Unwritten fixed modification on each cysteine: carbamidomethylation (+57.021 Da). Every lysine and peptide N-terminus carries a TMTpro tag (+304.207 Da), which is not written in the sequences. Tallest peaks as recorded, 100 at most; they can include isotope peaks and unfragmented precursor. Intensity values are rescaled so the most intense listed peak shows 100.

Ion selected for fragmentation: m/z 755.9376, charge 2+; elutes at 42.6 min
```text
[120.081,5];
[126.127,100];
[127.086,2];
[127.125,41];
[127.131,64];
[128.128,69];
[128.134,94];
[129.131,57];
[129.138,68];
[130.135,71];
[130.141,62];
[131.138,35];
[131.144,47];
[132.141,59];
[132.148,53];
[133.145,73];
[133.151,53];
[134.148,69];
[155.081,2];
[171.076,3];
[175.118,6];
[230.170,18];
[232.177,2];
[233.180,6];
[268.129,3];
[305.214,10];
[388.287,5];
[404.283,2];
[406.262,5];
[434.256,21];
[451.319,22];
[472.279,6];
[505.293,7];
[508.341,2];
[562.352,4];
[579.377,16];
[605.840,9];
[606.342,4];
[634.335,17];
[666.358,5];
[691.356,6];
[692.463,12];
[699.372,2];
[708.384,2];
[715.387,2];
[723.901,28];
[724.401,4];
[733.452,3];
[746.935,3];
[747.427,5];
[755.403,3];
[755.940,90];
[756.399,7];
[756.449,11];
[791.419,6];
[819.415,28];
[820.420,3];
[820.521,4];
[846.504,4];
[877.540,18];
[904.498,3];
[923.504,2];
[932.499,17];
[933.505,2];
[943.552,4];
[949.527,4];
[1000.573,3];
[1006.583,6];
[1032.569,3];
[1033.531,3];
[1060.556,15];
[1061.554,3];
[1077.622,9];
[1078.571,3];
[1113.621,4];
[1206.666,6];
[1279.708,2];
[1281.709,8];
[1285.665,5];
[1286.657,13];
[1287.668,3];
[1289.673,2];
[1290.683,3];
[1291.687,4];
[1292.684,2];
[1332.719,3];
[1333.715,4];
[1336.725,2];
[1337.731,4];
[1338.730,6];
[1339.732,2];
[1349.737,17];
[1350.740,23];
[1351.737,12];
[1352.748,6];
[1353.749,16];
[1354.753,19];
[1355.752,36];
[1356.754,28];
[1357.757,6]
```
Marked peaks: 451.32: y1 +K, 579.38: y2 +Q, 692.46: y3 +L, 820.52: y4 +Q, 877.54: y5 +G, 1006.58: y6 +E, 1077.62: y7 +A, 434.26: b1 +E, 505.29: b2 +A, 634.34: b3 +E, 691.36: b4 +G, 819.42: b5 +Q, 932.50: b6 +L, 1060.56: b7 +Q, 562.35: y2-17, 406.26: a1, 791.42: a5, 904.50: a6, 1032.57: a7, 746.94: precursor-18(2+), 747.43: precursor-17(2+), 755.94: precursor(2+), 305.21: tag ion, 126.13: reporter, 127.13: reporter, 127.13: reporter, 128.13: reporter, 128.13: reporter, 129.13: reporter, 129.14: reporter, 130.14: reporter, 130.14: reporter, 131.14: reporter, 131.14: reporter, 132.14: reporter, 132.15: reporter, 133.15: reporter, 133.15: reporter, 134.15: reporter, 820.42: b5 13C, 933.51: b6 13C, 1061.55: b7 13C
Ranking:
1. EAEGQLQK: 99%
Chemical formula: C53[13C]14H113N13[15N]4O21 | Calculated monoisotopic mass: 1509.8648 Da | Backbone bonds with an ion: 7 of 7 | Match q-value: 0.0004 | Source protein: Plectin (PLEC, Q15149) | Location: 870-877 | Taxon: Homo sapiens | Measured neutral mass: 1509.861 Da | Order not shown by the fragments: none

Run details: organism=Homo sapiens. The sample was digested using trypsin. Spectra were acquired by HCD fragmentation; the instrument was Orbitrap Exploris 480.